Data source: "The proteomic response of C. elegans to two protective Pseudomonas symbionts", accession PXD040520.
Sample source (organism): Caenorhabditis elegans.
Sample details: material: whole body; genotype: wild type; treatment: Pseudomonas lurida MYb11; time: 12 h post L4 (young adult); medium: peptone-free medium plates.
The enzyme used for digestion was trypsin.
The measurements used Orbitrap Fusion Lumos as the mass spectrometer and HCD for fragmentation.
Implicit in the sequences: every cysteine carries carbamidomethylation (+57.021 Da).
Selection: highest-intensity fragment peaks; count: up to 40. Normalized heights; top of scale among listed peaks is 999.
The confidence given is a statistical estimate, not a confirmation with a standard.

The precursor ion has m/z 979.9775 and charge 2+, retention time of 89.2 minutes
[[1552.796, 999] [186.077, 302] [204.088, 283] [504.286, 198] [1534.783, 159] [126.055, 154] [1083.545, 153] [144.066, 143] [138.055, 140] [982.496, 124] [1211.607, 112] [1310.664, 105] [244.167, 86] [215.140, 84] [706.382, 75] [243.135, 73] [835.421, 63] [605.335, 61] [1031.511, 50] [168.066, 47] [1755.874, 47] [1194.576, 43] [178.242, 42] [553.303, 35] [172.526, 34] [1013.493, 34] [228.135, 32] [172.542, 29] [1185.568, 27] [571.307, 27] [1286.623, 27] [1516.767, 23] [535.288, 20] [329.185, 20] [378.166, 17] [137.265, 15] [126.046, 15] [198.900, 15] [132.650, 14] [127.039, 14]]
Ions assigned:
ion	m/z
HexNAc fragment oxonium	138.055
HexNAc fragment oxonium	144.066
HexNAc-2H2O oxonium	168.066
HexNAc-H2O oxonium	186.077
HexNAc oxonium	204.088
a_2	215.140
int(VQ)	228.135
b_2	243.135
y_2	244.167
int(VQT)	329.185
int(TFE)	378.166
y_4	504.286
b_5-H2O	553.303
b_5	571.307
y_5	605.335
y_6	706.382
y_7	835.421
y_8	982.496
b_9-H2O	1031.511
y_9	1083.545
y_10-NH3	1194.576
y_10	1211.607
y_11	1310.664
Y0	1552.796
Y1	1755.874
Top hit: EIVQTFETTPYPK plus O-linked sugar of composition HexNAc2 (+406.159 Da), site not determined, probability 90%